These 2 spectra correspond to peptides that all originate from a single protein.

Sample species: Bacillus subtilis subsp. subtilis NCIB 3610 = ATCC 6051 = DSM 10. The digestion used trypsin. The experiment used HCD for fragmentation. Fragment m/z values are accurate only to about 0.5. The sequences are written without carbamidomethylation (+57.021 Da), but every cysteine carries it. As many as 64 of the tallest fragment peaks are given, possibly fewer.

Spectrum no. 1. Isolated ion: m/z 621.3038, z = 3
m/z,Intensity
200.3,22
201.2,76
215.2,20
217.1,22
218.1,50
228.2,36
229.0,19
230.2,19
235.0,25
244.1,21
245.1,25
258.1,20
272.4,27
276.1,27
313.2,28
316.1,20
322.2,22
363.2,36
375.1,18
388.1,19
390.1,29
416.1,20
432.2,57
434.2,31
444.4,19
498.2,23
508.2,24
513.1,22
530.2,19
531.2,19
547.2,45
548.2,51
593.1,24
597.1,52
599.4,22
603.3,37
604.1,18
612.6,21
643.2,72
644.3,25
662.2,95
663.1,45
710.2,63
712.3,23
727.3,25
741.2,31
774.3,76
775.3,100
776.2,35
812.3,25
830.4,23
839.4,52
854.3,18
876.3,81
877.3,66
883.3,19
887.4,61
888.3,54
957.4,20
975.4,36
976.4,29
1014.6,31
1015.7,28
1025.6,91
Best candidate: KAAENEMIVTLDDQER
Certainty: 99%
Fragment matches: 322.2: b6^2+, 388.1: y6^2+ or b7^2+, 432.2: y3, 444.4: b8^2+, 547.2: y4, 643.2: b6, 644.3: b6 isotope, 662.2: y5, 663.1: y5 isotope, 774.3: b7, 775.3: y6, 776.2: y6 isotope, 876.3: y7, 887.4: b8, 957.4: y8-H2O, 975.4: y8

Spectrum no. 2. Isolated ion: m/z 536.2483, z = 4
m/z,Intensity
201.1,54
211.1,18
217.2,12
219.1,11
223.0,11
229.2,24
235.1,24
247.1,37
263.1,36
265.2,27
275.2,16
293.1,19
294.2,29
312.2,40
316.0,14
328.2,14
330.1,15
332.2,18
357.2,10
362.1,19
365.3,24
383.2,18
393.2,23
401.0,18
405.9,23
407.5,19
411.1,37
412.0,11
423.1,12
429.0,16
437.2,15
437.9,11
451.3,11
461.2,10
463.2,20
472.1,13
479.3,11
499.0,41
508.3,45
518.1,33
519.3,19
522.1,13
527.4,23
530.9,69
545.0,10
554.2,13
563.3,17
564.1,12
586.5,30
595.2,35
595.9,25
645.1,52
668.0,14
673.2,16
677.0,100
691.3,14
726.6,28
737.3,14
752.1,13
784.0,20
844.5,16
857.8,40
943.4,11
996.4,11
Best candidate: EVTVFDVYEGEHM(+15.99)EEGKK
Certainty: 99%
Fragment matches: 201.1: a2, 211.1: b2-H2O, 229.2: b2, 275.2: y2, 312.2: b3-H2O, 330.1: b3, 332.2: y3, 437.9: y7^2+, 461.2: y4, 530.9: y9^2+, 595.2: y10^2+, 677.0: y11^2+, 691.3: b6, 726.6: y12^2+, 737.3: y6, 784.0: y13^2+, 857.8: y14^2+

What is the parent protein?
Phenylalanine--tRNA ligase beta subunit (pheT, P17922).

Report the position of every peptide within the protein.
KAAENEMIVTLDDQER (289-304), EVTVFDVYEGEHMEEGKK (746-763).

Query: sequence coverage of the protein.
Out of 804 residues, 34; that is 4%.